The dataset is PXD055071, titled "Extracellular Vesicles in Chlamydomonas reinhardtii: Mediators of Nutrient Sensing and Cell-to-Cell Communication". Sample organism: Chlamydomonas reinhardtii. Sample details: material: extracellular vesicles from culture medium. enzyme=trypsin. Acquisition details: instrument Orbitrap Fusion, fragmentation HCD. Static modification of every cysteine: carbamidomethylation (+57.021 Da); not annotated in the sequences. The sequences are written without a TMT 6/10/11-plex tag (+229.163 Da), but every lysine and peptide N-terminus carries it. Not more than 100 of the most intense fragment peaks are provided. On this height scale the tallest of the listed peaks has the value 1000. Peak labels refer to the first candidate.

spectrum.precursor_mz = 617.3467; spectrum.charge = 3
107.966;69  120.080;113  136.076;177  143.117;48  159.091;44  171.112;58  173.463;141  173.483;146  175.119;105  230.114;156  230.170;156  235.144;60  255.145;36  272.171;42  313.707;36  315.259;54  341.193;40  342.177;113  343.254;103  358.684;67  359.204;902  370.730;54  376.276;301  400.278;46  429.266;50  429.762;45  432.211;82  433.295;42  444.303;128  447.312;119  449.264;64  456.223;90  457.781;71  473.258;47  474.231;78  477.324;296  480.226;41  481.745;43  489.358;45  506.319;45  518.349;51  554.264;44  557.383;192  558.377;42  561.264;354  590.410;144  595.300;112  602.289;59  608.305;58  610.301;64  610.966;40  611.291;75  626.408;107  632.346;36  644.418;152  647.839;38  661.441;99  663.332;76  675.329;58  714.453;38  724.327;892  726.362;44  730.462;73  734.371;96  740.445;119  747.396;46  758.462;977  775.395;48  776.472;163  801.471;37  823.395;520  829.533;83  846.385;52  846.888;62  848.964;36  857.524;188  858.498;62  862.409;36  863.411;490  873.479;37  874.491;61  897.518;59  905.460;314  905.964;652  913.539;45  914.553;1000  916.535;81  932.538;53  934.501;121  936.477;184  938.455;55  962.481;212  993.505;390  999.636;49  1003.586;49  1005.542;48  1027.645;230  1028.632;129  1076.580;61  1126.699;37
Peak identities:
m/z 136.076: imm. Y
m/z 143.117: internal GL-CO
m/z 171.112: internal GL
m/z 175.119: y1
m/z 230.170: intact tag
m/z 315.259: a1
m/z 341.193: y3-H2O
m/z 342.177: y3-NH3
m/z 343.254: b1
m/z 359.204: y3
m/z 444.303: b2
m/z 456.223: y4-H2O
m/z 474.231: y4
m/z 557.383: b3
m/z 561.264: y5
m/z 595.300: y11-NH3^2
m/z 626.408: b4-H2O
m/z 644.418: b4
m/z 724.327: y6
m/z 730.462: a5
m/z 740.445: b5-H2O
m/z 758.462: b5
m/z 823.395: y7
m/z 829.533: a6
m/z 857.524: b6
m/z 897.518: b7-NH3
m/z 914.553: b7
m/z 936.477: y8
m/z 993.505: y9
m/z 999.636: a8
m/z 1027.645: b8
m/z 1126.699: b9
Top candidate: LTLSNVGLVYSDPSR
How sure: 99%
Modified residues: only the fixed ones; Chemical formula: C79[13C]4H137N20[15N]O26; Matched intensity: 55%; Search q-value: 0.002; Measured neutral mass: 1849.018 Da; Order not shown by the fragments: P13-S14